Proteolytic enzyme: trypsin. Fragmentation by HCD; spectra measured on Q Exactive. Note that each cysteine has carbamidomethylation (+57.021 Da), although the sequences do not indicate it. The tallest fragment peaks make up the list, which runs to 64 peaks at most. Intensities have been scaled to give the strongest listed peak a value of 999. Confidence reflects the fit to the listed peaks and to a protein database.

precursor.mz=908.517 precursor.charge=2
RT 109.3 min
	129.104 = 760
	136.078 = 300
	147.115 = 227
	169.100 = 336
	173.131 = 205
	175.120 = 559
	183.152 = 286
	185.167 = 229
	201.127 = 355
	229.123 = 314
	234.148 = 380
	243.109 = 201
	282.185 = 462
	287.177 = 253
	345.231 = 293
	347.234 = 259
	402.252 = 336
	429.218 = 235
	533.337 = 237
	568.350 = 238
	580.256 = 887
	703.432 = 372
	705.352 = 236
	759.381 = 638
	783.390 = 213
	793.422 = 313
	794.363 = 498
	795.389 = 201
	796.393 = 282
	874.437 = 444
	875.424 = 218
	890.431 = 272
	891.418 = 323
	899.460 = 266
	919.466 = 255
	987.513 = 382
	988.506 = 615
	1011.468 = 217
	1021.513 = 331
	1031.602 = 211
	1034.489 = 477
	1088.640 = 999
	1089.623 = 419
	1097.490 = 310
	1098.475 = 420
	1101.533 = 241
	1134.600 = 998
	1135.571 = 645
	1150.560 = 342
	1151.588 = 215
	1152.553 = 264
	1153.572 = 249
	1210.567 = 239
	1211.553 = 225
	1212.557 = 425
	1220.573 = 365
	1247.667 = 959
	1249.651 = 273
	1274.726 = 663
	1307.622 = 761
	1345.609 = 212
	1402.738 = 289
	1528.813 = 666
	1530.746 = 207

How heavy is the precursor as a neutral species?
Multiplying (m/z − 1.00728) by 2 gives a neutral mass of 1815.019 Da.

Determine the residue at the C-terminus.
K, lysine.

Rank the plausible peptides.
ISVNQWGSQLGLSVLSK (confident, 99%)

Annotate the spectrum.
129.10: y1-H2O | 147.12: y1 | 173.13: a2 | 201.13: b2 | 234.15: y2 | 282.19: b3-H2O | 347.23: y3 | 533.34: y5 | 1088.64: y11 | 1153.57: b11-NH3 | 1274.73: y12

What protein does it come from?
E3 ubiquitin-protein ligase HUWE1 (HUWE1, Q7Z6Z7), residues 920 to 936.

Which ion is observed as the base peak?
What appears at m/z 1088.640 is y11, namely the last 11 residues (GSQLGLSVLSK), charge 1+.

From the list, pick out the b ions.
b2.

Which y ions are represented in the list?
y1, y2, y3, y5, y11 and y12.